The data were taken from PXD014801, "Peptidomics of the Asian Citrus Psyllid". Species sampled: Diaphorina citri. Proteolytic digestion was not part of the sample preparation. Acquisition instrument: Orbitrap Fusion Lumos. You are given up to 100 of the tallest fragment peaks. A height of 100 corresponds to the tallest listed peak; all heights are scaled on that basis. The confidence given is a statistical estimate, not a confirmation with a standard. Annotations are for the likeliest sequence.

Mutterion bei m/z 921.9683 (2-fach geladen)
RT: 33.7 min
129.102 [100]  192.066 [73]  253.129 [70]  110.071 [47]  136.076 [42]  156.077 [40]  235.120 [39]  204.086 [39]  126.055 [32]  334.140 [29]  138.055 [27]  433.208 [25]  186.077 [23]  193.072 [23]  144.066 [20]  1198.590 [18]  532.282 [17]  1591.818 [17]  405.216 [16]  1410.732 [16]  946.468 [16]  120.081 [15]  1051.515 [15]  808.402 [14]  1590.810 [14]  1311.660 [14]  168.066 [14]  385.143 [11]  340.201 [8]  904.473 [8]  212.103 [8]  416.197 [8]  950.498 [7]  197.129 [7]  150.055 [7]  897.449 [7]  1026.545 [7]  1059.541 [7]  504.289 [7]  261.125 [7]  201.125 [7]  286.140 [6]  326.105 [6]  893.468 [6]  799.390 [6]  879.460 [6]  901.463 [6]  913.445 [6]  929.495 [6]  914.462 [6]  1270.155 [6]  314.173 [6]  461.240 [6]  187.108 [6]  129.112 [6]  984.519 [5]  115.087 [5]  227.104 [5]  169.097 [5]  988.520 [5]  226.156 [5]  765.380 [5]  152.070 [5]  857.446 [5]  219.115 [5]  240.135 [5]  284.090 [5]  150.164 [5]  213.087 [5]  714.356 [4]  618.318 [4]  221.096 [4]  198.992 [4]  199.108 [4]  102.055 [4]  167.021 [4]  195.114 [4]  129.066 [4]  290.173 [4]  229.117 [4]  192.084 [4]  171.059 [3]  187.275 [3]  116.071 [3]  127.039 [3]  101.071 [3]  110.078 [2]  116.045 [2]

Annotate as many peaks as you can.
156.077: y1
253.129: y2
416.197: y3
914.462: y7
1051.515: y8
1198.590: y9
1311.660: y10
1410.732: y11
219.115: b2
334.140: b3
433.208: b4
532.282: b5
929.495: b8
1590.810: b13
235.120: y2-H2O
405.216: a4
913.445: p-NH3²⁺
286.140: internal-ADV
314.173: internal-DVV
101.071: imm Q
110.071: imm H
120.081: imm F
136.076: imm Y
1591.818: b13 isotope

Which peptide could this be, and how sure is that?
- FADVVIFHQNKQYPH (prob. 0.99)

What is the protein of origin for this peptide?
LOW QUALITY PROTEIN: homeobox protein 2-like (LOC108253070, A0A3Q0J9Q9), residues 144 to 158 (other genes whose proteins hold it: 1).

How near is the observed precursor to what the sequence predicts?
Theoretical m/z 921.9679; mass error +0.4 ppm.